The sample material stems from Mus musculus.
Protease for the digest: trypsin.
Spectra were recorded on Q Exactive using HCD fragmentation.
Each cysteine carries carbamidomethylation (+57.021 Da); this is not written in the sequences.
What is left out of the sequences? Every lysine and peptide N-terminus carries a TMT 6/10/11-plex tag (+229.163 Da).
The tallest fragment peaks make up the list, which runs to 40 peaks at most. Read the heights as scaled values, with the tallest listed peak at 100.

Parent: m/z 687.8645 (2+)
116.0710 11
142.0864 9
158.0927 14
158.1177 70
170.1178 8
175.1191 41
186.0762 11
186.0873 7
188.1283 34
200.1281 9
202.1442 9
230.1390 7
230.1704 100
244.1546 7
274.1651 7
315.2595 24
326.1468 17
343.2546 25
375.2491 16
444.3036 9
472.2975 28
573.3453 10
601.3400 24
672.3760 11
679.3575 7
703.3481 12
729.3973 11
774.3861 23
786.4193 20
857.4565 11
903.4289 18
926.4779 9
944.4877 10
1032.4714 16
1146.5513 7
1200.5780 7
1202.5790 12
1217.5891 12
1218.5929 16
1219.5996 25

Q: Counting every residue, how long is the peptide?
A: 12 residues long.

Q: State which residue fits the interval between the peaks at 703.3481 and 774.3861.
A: Gap of 71.0380 observed, consistent with residue mass 71.0371 for alanine (A).

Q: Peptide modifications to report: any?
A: None.

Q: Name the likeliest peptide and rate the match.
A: {"LEEAGGASAGQR": 0.99}

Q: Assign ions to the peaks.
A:
175.12,y1
703.35,y8
774.39,y9
903.43,y10
1032.47,y11
343.25,b1
472.30,b2
601.34,b3
672.38,b4
729.40,b5
786.42,b6
857.46,b7
944.49,b8
158.09,y1-NH3
926.48,b8-H2O
315.26,a1
444.30,a2
573.35,a3
186.09,int. GQ
230.17,tag ion

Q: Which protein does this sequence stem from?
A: Myosin-7B (Myh7b, A2AQP0), residues 1157 to 1168.

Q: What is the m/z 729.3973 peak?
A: Assignment for m/z 729.3973: b5, i.e. the first 5 residues (LEEAG), charge 1+.

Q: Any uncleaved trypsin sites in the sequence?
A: Missed sites: 0.